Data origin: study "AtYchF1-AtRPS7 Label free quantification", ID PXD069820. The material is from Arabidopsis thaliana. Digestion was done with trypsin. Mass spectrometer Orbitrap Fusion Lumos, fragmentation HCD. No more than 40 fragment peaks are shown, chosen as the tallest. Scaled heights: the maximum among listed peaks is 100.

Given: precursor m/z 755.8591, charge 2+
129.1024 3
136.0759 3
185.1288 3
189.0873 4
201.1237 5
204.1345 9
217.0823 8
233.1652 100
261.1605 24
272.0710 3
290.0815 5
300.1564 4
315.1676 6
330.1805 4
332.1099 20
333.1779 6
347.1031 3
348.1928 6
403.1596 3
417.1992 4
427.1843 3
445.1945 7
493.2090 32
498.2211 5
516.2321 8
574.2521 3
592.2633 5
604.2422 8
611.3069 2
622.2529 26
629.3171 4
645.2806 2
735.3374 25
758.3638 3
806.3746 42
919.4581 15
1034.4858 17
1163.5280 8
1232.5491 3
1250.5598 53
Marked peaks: 204.1345 is y(2), 333.1779 is y(3), 493.2090 is y(4), 622.2529 is y(5), 735.3374 is y(6), 806.3746 is y(7), 919.4581 is y(8), 1034.4858 is y(9), 1163.5280 is y(10), 1250.5598 is y(11), 261.1605 is b(2), 348.1928 is b(3), 592.2633 is b(5), 129.1024 is y(1)-18, 315.1676 is y(3)-18, 604.2422 is y(5)-18, 1232.5491 is y(11)-18, 330.1805 is b(3)-18, 574.2521 is b(5)-18, 233.1652 is a(2), 185.1288 is IA internal, 189.0873 is SE-28 internal, 201.1237 is IS internal, 217.0823 is SE internal, 272.0710 is EC(cam)-18 internal, 290.0815 is EC(cam) internal, 300.1564 is DIA internal, 332.1099 is SED internal, 347.1031 is C(cam)EG internal, 445.1945 is ISED internal
Best candidate: FISEDIALEC(cam)EGK (near certain, 99%)
Modified residues: carbamidomethylation on C10
Monoisotopic mass: 1509.7021 Da
Bond coverage: 10 of 12
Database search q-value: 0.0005
Taxon: Arabidopsis thaliana
Precursor neutral mass: 1509.704 Da
Peptide ends: one end was not made by the enzyme
Residues the ladder does not order: F1-I2, G12-K13